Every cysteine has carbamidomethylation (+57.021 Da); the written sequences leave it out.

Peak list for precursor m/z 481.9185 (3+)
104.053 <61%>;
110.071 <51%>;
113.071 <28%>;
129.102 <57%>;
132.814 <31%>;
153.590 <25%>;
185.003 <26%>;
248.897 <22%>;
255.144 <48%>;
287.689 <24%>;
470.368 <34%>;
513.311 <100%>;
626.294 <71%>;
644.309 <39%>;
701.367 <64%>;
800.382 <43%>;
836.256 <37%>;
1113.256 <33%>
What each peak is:
513.31 y5
701.37 y7
644.31 b7
255.14 y2-NH3
626.29 b7-H2O
104.05 imm(M)
Top candidate: RQSGGASVGMGALPR 60%
Observed mass: 1442.734 Da

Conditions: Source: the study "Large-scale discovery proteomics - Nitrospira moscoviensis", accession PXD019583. The sample comes from Nitrospira moscoviensis. The peptides result from digestion with trypsin. Note that the instrument was Q Exactive.